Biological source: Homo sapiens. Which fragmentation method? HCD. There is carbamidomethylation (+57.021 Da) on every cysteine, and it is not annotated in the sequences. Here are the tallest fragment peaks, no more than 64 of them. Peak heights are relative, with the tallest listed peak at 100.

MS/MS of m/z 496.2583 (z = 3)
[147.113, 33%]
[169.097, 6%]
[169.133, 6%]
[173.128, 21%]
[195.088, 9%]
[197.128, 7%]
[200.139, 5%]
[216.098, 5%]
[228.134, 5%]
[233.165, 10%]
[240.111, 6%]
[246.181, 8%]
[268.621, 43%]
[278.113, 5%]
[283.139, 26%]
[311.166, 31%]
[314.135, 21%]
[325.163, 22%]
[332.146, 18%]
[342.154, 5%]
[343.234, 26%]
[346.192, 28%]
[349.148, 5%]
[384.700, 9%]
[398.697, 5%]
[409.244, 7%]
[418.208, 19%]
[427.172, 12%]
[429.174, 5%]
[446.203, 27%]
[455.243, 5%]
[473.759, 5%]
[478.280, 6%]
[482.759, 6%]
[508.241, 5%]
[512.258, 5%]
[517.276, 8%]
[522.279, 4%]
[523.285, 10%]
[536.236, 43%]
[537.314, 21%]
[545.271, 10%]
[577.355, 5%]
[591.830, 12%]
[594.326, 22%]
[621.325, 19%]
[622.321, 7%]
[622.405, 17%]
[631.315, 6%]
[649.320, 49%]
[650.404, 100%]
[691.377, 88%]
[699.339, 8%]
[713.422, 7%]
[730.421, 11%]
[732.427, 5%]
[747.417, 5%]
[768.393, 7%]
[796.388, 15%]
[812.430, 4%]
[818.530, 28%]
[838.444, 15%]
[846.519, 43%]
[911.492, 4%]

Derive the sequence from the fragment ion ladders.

With m/z 496.2583 and charge 3+, the precursor has a neutral mass of 1485.753 Da.

From the C-terminus, the y series, with water plus one proton (19.018) as its origin:
y1 147.113: +128.095 = K
y2 246.181: +99.068 = V
y3 409.244: +163.063 = Y
y4 523.285: +114.041 = N
y5 594.326: +71.041 = A
y6 691.377: +97.051 = P
y7 838.444: +147.067 = F
Final y -> MH+: 648.32 = an unread stretch

b ions read from the N-terminal end; the starting point is a proton (1.007):
b2 195.088: +194.081 = possibly G + H
b3 332.146: +137.058 = H
b5 536.236: +204.090 = possibly F + G
b6 649.320: +113.084 = L/I
b7 796.388: +147.068 = F

That gives [194.081 Da]H[204.090 Da]LFPANYVK; these steps do not settle the rest. Each L may be isoleucine.

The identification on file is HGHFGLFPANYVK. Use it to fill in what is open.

HG accounts for the 194.081 gap (calc. 194.080).
FG accounts for the 204.090 gap (calc. 204.090).
Total: 1485.752 Da calculated, 1485.753 Da from the precursor.

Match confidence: almost certain
Matched peaks: {"y6": 691.38, "b6": 649.32, "b5": 536.24, "b5²⁺": 268.62, "y1": 147.11, "y6²⁺": 346.19, "int PANY": 446.20, "int PAN": 283.14, "b6²⁺": 325.16, "y5": 594.33, "b3-H2O": 314.14, "a6": 621.33, "b3": 332.15, "y7": 838.44, "b7": 796.39, "int PANYV": 545.27, "y4": 523.29, "b2": 195.09, "y2": 246.18, "y3": 409.24, "a7": 768.39, "b6-H2O": 631.32, "b4²⁺": 240.11, "int PA": 169.10, "int ANY": 349.15, "int GHF": 342.15, "int HFGL": 455.24, "a5": 508.24, "b7²⁺": 398.70, "int NY": 278.11}